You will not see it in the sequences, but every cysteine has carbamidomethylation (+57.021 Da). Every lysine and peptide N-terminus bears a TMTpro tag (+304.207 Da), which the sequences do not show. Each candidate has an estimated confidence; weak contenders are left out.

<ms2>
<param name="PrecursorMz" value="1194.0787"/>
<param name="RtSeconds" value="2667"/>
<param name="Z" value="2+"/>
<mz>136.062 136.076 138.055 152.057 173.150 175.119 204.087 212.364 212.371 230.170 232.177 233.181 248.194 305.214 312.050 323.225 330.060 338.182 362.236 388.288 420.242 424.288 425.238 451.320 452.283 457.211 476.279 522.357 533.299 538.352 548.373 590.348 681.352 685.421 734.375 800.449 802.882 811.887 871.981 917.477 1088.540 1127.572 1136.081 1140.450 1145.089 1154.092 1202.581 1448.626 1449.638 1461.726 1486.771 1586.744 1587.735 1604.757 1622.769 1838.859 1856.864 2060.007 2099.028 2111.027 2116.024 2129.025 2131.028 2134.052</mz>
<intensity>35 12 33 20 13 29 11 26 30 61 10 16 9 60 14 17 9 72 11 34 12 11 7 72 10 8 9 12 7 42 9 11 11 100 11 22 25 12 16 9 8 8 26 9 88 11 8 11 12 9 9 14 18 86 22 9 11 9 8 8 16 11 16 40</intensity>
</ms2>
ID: GNGSGGS[Phospho]RENSTVDFSK - medium, 80%; or GNGS[Phospho]GGSRENSTVDFSK - very low, 10%
The site of the modification is ambiguous.
Protein: Sodium bicarbonate cotransporter 3 (Slc4a7, Q8BTY2)
Measured neutral mass: 2386.143 Da
Peak labels for the first candidate: 451.32: y1 +K, 538.35: y2 +S, 685.42: y3 +F, 800.45: y4 +D, 1486.77: y10, 362.24: b1 +G, 476.28: b2 +N, 533.30: b3 +G, 734.38: b6 +SGG, 1088.54: b9-H3PO4, 1202.58: b10-H3PO4, 1604.76: b14-H3PO4, 802.88: b14-H3PO4 2+, 1838.86: b16-H3PO4, 1145.09: precursor-H3PO4 2+, 305.21: whole tag

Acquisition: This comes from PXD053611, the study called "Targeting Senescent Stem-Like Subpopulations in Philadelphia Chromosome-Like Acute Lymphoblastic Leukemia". Sample source (organism): Mus musculus. Sample conditions: run type: fraction series; material: leukemia cells from xenograft; health: CRLF2-rearranged Ph-like B-cell acute lymphoblastic leukemia; treatment: ruxolitinib in vivo; extract: TiO2 phosphopeptide enrichment; mixed channels: ruxolitinib 0, 3, 7, 28, 56 days in two xenograft models; fraction: 20. Peptides were produced with trypsin as the protease. Acquired on Q Exactive HF with HCD.